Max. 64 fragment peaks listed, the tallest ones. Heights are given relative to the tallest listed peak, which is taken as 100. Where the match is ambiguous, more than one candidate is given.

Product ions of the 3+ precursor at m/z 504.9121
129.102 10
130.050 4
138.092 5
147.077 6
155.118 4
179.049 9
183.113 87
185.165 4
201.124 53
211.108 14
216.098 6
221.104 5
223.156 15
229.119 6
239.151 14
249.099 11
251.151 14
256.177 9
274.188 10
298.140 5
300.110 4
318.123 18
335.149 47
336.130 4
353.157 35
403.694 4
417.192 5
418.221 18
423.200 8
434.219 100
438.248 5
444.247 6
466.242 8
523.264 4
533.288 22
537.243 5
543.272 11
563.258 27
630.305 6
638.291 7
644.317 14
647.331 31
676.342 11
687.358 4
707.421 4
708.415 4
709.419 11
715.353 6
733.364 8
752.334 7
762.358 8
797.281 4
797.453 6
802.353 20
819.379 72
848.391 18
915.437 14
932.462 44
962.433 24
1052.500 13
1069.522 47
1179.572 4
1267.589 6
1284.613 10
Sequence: EVSQHLGDNVVRC(+57.02)
Match confidence: confident, 99%
Also possible: none close
PTMs: carbamidomethylation on C13 | Elemental formula: C61H101N21O22S | Intensity explained: 72% | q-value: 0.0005 | Protein match: ATP synthase subunit beta, mitochondrial (atp-2, P46561) | Position in protein: 107-119 | Protein's organism: Caenorhabditis elegans | Observed mass: 1511.714 Da | Specificity: one end was not made by the enzyme
Identified fragments: y3 (434.219), y7 (819.379), a2 (201.124), y9 (1069.522), y2 (335.149), y8 (932.462), int(SQH) (353.157), y5 (647.331), b5-H2O (563.258), b9-H2O (962.433), y4 (533.288), y7-NH3 (802.353), b8-H2O (848.391), y2-NH3 (318.123), int(HL-CO) (223.156), y8-NH3 (915.437), int(HL) (251.151), b2-H2O (211.108), y9-NH3 (1052.500), b6-H2O (676.342), y11 (1284.613), int(VR) (256.177), y1 (179.049), y6 (762.358), int(HLGD) (423.200), int(SQHL) (466.242), b7-H2O (733.364), int(SQ) (216.098), b2 (229.119), y5-NH3 (630.305), y11-NH3 (1267.589), b3-H2O (298.140), y3-NH3 (417.192), y10-H2O (1179.572)

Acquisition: The origin of the sample is Caenorhabditis elegans. Experimental condition: strain: syp-4::ha(ie29); gfp::cosa-1(meIs8); genotype: HA-tagged SYP-4, GFP-tagged COSA-1; material: meiotic nuclei from germline; time: young adult (48 hours after L1); medium: peptone-enriched nematode growth medium with E. coli OP50; treatment: bait: anti-HA antibody (SYP-4::HA); extract: anti-HA immunoprecipitation, in-gel digestion. enzyme=chymotrypsin.